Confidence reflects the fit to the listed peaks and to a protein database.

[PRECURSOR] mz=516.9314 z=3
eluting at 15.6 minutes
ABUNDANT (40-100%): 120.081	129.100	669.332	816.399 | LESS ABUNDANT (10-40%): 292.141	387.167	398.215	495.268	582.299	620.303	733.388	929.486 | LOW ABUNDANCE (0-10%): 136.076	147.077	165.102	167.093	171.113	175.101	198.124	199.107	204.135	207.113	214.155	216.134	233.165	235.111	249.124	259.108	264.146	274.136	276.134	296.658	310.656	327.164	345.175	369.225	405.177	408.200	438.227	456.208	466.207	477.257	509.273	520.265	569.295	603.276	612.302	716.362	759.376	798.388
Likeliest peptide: SKEFQLFSSPH(cam)GK (confidence 70%)
Measured neutral mass: 1547.772 Da
Ions assigned:
ion	m/z
F immonium	120.081
b(2)-H2O	198.124
b(2)-NH3	199.107
y(2)	204.135
b(2)	216.134
int PH(cam)-CO	264.146
int FQ	276.134
int PH(cam)	292.141
b(5) 2+	310.656
b(3)-H2O	327.164
b(3)	345.175
int EFQ-H2O	387.167
y(3)	398.215
int EFQ	405.177
int SSPH(cam)	466.207
y(4)-H2O	477.257
y(4)	495.268
y(9)-H2O 2+	520.265
y(5)	582.299
b(5)-NH3	603.276
b(5)	620.303
y(6)	669.332
b(6)-NH3	716.362
b(6)	733.388
y(7)-H2O	798.388
y(7)	816.399
y(8)	929.486

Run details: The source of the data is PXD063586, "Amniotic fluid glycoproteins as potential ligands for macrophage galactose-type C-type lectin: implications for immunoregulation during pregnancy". The biological source of the sample is Homo sapiens. The sample: material: amniotic fluid. Proteolysis was carried out with trypsin. The instrument used was Orbitrap Exploris 480.